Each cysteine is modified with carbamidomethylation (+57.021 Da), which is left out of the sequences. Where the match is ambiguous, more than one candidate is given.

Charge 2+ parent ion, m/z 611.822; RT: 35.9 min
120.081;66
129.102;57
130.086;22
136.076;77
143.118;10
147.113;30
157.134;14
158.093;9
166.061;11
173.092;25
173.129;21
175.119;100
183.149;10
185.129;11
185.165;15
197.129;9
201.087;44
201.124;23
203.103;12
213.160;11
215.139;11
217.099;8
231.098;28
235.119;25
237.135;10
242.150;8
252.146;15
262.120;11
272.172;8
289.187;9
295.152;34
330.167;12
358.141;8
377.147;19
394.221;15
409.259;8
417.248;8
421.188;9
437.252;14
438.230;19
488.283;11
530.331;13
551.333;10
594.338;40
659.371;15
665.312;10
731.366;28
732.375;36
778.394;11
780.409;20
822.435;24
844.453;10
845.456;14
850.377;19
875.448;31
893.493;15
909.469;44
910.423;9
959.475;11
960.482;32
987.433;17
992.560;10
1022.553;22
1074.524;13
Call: AELSYELQAAK (confident, 99%)
PTMs: none; Chemical formula: C54H87N13O19; Bond coverage: 8 of 10; Specificity: one end was not made by the enzyme; Order not fixed by the main ion series: A1-E2
What each peak is:
120.081;66 "none"
129.102;57 "y1-H2O"
130.086;22 "y1-NH3"
136.076;77 "immonium Y"
143.118;10 "none"
147.113;30 "y1"
157.134;14 "none"
158.093;9 "none"
166.061;11 "none"
173.092;25 "a2"
173.129;21 "none"
175.119;100 "none"
183.149;10 "none"
185.129;11 "none"
185.165;15 "none"
197.129;9 "none"
201.087;44 "b2"
201.124;23 "y2-NH3"
203.103;12 "none"
213.160;11 "none"
215.139;11 "none"
217.099;8 "none"
231.098;28 "none"
235.119;25 "none"
237.135;10 "none"
242.150;8 "none"
252.146;15 "none"
262.120;11 "none"
272.172;8 "none"
289.187;9 "y3"
295.152;34 "none"
330.167;12 "internal ELS"
358.141;8 "none"
377.147;19 "none"
394.221;15 "none"
409.259;8 "none"
417.248;8 "y4"
421.188;9 "none"
437.252;14 "none"
438.230;19 "none"
488.283;11 "none"
530.331;13 "y5"
551.333;10 "none"
594.338;40 "none"
659.371;15 "y6"
665.312;10 "none"
731.366;28 "none"
732.375;36 "none"
778.394;11 "none"
780.409;20 "none"
822.435;24 "y7"
844.453;10 "none"
845.456;14 "none"
850.377;19 "none"
875.448;31 "none"
893.493;15 "none"
909.469;44 "y8"
910.423;9 "none"
959.475;11 "none"
960.482;32 "none"
987.433;17 "none"
992.560;10 "none"
1022.553;22 "y9"
1074.524;13 "none"

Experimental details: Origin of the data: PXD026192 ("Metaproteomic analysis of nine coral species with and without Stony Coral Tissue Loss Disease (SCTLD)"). Experimental condition: organism: Meandrina meandrites; material: coral nubbin (tissue with skeleton). Enzyme: trypsin. The peptides were measured on Orbitrap Fusion Lumos.